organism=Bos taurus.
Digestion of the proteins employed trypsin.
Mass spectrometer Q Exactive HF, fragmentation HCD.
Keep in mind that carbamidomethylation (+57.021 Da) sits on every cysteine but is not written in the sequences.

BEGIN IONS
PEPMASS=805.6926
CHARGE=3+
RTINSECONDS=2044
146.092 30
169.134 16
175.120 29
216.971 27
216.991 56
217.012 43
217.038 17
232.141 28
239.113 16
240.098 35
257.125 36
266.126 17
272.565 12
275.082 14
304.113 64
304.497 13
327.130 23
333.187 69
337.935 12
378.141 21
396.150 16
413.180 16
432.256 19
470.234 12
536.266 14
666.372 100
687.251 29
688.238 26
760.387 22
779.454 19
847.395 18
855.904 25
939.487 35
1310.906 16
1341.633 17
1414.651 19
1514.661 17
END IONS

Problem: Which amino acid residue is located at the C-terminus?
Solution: That is arginine (R).

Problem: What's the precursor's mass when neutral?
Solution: Computed: 2414.056 Da. Method: (m/z − 1.00728) × 3.

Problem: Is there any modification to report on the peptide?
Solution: No, none to report.

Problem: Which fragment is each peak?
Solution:
175.120 y1
232.141 y2
333.187 y3
432.256 y4
666.372 y6
779.454 y7
939.487 y8
1514.661 y13
855.904 y15++
257.125 b2
847.395 y15-NH3++
239.113 b2-H2O
240.098 b2-NH3
327.130 b3-NH3
413.180 b4-H2O
687.251 b6-H2O
688.238 b6-NH3
275.082 internal-CN

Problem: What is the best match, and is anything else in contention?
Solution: QQSSCNPVTGQCECLPHVTGR
Confidence in the match: 0.99

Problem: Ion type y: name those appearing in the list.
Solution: y1, y2, y3, y4, y6, y7, y8, y13 and y15.